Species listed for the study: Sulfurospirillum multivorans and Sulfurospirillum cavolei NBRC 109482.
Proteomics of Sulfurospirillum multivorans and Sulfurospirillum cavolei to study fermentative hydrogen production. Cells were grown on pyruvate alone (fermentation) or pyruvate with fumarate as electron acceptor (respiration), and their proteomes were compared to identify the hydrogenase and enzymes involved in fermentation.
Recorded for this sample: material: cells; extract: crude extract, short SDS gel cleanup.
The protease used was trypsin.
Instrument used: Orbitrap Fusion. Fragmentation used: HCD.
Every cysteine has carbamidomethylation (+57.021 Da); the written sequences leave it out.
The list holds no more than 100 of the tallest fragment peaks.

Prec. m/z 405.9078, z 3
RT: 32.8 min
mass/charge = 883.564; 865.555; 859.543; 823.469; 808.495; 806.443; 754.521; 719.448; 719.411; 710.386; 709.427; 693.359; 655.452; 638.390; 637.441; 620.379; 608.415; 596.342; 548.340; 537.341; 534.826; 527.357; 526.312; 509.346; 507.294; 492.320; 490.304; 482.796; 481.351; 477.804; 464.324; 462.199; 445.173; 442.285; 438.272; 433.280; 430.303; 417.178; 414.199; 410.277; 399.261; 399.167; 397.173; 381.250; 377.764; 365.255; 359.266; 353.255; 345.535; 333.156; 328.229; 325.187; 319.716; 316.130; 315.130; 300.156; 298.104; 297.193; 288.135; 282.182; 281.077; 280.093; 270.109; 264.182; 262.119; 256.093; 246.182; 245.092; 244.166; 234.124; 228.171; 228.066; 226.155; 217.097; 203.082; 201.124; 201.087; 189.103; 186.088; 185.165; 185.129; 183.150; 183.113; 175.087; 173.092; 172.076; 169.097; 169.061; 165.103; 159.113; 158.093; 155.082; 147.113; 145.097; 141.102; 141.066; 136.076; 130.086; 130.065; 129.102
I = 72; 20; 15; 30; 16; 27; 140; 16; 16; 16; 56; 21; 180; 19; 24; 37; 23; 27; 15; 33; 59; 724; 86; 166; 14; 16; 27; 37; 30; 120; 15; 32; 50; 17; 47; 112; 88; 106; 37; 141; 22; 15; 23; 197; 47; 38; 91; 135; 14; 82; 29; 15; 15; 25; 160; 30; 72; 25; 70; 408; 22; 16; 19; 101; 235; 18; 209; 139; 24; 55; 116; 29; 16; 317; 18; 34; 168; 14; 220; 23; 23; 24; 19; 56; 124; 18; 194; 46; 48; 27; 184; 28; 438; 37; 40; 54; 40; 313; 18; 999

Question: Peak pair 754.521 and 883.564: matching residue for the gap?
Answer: A residue mass of 129.043, that of glutamate (E), matches the observed gap of 129.043.

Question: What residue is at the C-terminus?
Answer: K, that is, lysine.

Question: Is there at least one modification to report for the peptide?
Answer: No reportable modification.

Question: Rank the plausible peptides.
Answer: FNAEVKPALVK 99%

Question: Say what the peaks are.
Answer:
- y1-H2O, 129.102
- y1-NH3, 130.086
- y1, 147.113
- y2-H2O, 228.171
- a2, 234.124
- b2-NH3, 245.092
- y2, 246.182
- b2, 262.119
- y5²⁺, 264.182
- PAL internal, 282.182
- KPA internal, 297.193
- AEV internal, 300.156
- NAE internal, 315.130
- b3-NH3, 316.130
- y6-NH3²⁺, 319.716
- y6²⁺, 328.229
- b3, 333.156
- y3, 359.266
- y7²⁺, 377.764
- PALV internal, 381.250
- KPAL internal, 410.277
- NAEV internal, 414.199
- y4, 430.303
- y8-H2O²⁺, 433.280
- y8²⁺, 442.285
- b4-NH3, 445.173
- b4, 462.199
- y9²⁺, 477.804
- y10-NH3²⁺, 526.312
- y5, 527.357
- y10²⁺, 534.826
- y6, 655.452
- y7, 754.521
- y8-H2O, 865.555
- y8, 883.564